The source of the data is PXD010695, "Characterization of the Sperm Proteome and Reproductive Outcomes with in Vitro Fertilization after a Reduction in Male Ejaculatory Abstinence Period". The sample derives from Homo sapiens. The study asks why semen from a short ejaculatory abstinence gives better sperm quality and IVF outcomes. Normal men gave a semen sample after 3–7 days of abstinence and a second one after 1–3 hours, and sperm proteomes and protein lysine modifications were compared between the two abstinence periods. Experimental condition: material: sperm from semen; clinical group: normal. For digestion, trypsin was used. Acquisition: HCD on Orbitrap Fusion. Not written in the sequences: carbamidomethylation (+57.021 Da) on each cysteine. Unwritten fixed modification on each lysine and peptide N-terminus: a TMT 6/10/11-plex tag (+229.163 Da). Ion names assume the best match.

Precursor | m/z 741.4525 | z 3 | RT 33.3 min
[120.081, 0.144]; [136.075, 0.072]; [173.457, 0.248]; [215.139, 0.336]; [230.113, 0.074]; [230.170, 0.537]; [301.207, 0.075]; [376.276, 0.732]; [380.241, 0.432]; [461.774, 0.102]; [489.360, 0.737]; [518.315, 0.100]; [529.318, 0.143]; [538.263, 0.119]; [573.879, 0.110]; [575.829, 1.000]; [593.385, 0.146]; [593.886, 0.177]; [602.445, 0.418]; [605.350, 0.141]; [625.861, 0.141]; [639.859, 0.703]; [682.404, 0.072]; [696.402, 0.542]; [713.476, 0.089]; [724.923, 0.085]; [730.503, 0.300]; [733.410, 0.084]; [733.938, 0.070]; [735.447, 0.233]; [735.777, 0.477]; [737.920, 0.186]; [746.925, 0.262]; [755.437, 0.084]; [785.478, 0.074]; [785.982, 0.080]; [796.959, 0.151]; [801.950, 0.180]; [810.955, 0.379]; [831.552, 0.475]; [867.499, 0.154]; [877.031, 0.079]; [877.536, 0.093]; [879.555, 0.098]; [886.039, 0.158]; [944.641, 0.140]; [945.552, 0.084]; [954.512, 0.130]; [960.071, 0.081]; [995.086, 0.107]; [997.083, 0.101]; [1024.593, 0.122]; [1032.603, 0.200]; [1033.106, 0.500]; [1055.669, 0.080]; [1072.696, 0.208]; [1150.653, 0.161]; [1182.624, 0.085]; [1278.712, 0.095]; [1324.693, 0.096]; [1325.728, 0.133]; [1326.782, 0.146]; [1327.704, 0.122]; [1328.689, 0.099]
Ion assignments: 136.08: Y immonium | 215.14: LT internal | 230.11: TQ internal | 230.17: cleaved tag | 376.28: y1 | 380.24: b3++ | 461.77: b4++ | 489.36: y2 | 518.32: b5++ | 575.83: b6++ | 602.45: y3 | 639.86: b7++ | 696.40: b8++ | 713.48: y4-NH3 | 730.50: y4 | 735.45: precursor-H2O+++ | 735.78: precursor-NH3+++ | 737.92: b9-H2O++ | 746.93: b9++ | 801.95: b10-H2O++ | 810.96: b10++ | 831.55: y5 | 867.50: b11++ | 944.64: y6 | 960.07: y12-NH3++ | 1055.67: y7-NH3 | 1072.70: y7 | 1150.65: b6 | 1278.71: b7
Top candidate: GKDYLDQLTQILK
Assignment confidence: near certain, 99%
Molecular formula: C93[13C]12H175N20[15N]3O28 | Theoretical neutral mass: 2221.3291 Da | Error: +3.0 ppm | From protein: Mitogen-activated protein kinase 13 (MAPK13, O15264) | Position in protein: 225-237 | Protein's organism: Homo sapiens | Residues whose order the peaks leave open: G1-D3